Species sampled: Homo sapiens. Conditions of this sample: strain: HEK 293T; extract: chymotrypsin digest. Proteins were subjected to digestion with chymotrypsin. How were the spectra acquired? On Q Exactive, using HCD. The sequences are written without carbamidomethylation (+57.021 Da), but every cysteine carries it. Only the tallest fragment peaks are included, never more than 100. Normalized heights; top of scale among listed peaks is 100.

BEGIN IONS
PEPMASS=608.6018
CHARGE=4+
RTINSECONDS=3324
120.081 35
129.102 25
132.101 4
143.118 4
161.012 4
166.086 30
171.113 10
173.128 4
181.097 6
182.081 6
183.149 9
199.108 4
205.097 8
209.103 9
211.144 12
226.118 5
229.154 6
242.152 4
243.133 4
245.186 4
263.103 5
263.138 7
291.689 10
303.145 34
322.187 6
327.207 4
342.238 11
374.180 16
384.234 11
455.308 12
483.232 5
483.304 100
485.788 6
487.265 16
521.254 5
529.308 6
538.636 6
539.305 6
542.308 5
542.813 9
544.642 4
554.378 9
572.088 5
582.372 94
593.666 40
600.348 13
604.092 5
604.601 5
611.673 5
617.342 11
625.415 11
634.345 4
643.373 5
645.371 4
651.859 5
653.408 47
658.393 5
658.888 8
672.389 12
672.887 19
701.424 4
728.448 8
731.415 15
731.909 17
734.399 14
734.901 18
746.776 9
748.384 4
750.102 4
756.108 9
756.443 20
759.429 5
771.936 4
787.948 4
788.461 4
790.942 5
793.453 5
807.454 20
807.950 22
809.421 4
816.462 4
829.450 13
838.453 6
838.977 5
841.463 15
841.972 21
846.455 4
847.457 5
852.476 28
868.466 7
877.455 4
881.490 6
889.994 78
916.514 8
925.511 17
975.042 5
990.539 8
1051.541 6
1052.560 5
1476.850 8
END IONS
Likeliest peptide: RVAGVVAPTLPREDLEKIIAHF
Confidence in the match: firm, 99%
Molecular formula: C111H183N31O30
Bonds covered: 15 of 21
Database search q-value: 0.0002
Protein: ATP-dependent DNA helicase Q1 (RECQL, P46063)
Residues: 528-549
Observed mass: 2430.378 Da
Residues whose order the peaks leave open: R1-G4, P11-D14
Labelled peaks: 120.081: b2-NH3++, 143.118: VA-CO internal, 166.086: y1, 171.113: VA internal, 181.097: PT-H2O internal, 183.149: LP-CO internal, 199.108: PT internal, 209.103: AH internal, 211.144: LP internal, 242.152: b5++, 243.133: LE internal, 291.689: b6++, 303.145: y2, 322.187: IAH internal, 327.207: b7++, 374.180: y3, 384.234: b4, 455.308: a5, 483.304: b5, 485.788: y8++, 487.265: y4, 554.378: a6, 582.372: b6, 593.666: y15+++, 600.348: y5, 604.092: precursor-H2O++++, 617.342: y16+++, 625.415: a7, 653.408: b7, 728.448: y6, 731.415: b14++, 734.399: y12++, 734.901: y12++ isotope, 756.108: b21+++, 756.443: b21+++ isotope, 787.948: b15++, 790.942: y13++, 841.463: y14++, 841.972: y14++ isotope, 852.476: b16++, 881.490: y15-NH3++, 889.994: y15++, 916.514: b17++, 925.511: y16++, 975.042: y17++